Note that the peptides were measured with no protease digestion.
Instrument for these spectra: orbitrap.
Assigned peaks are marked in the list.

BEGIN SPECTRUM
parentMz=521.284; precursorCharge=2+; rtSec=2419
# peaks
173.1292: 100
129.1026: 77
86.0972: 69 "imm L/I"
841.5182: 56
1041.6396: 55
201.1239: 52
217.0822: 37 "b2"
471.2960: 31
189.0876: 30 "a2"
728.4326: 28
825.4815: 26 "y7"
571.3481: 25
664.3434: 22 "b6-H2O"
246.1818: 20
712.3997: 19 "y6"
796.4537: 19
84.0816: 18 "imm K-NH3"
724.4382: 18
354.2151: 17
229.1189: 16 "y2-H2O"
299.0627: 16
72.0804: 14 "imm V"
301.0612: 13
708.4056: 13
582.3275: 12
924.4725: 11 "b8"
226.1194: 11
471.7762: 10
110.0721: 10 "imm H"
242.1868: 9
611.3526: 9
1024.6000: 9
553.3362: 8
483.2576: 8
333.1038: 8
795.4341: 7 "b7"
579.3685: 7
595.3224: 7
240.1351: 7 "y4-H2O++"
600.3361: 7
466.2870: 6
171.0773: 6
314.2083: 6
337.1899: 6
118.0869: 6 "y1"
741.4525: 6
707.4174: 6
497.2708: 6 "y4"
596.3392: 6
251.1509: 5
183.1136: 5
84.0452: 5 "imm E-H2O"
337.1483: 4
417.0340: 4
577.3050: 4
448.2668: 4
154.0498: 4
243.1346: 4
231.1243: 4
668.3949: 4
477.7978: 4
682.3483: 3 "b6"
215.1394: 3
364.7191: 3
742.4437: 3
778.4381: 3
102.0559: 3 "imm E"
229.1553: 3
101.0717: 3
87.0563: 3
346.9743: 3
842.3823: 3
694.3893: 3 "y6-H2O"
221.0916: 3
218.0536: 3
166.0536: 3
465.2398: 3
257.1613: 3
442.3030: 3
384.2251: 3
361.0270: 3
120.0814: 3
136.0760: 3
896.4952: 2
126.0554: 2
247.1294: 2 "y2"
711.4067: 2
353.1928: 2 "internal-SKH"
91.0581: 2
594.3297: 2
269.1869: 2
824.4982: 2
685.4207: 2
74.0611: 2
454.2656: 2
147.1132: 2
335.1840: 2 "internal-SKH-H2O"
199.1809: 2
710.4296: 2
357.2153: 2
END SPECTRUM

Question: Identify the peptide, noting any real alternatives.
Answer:
1. SEISKHIEV, probability 99%
Apparently also in the isolation window: SLLKEPQKV [z=2] - b2 201.1239 | y2 246.1818 | b3 314.2083 | b4 442.3030 | b5 571.3481 | y5 600.3361 | b6 668.3949 | y6 728.4326 | b7 796.4537 | y7 841.5182